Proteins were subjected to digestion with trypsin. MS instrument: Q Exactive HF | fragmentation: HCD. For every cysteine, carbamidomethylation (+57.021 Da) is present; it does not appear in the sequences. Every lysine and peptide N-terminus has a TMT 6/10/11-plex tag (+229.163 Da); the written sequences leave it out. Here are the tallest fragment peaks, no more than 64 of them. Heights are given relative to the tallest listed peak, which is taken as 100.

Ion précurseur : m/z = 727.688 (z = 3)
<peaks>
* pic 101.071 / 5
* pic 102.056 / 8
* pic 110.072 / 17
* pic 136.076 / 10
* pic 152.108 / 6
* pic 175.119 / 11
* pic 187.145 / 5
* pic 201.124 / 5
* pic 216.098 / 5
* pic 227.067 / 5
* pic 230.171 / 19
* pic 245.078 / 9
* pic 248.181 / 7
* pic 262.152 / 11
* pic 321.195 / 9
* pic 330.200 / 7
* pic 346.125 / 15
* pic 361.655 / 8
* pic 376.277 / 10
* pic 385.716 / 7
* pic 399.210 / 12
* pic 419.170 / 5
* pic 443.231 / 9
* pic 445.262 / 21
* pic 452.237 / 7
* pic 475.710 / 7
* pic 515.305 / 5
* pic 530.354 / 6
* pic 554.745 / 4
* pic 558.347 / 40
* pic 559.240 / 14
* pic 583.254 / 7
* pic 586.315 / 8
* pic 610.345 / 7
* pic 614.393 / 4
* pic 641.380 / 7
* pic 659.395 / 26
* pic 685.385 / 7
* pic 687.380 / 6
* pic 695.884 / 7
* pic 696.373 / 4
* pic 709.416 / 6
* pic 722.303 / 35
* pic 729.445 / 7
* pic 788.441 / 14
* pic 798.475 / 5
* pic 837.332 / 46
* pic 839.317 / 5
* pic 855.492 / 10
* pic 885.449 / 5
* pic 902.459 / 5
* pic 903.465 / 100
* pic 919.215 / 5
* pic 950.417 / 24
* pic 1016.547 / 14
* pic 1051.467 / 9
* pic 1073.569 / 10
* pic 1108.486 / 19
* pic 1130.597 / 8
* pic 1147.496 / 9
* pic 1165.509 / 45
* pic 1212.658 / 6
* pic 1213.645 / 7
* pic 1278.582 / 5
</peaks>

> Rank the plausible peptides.
SQLTEDLGGTLDYCHSR
Match confidence: 99%
Competing matches: nothing close

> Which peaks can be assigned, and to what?
y1 (175.119) | y2 (262.152) | y3 (399.210) | y4 (559.240) | y5 (722.303) | y5++ (361.655) | y6 (837.332) | y6++ (419.170) | y7 (950.417) | y7++ (475.710) | y8 (1051.467) | y9 (1108.486) | y9++ (554.745) | y10 (1165.509) | y10++ (583.254) | y11 (1278.582) | b2 (445.262) | b3 (558.347) | b4 (659.395) | b5 (788.441) | b6 (903.465) | b7 (1016.547) | b8 (1073.569) | b9 (1130.597) | y10-H2O (1147.496) | b4-H2O (641.380) | b6-H2O (885.449) | a3 (530.354) | int(GGT) (216.098) | int(ED-H2O) (227.067) | int(ED) (245.078) | int(TED) (346.125) | immonium Q (101.071) | immonium E (102.056) | immonium H (110.072) | immonium Y (136.076) | whole tag (230.171)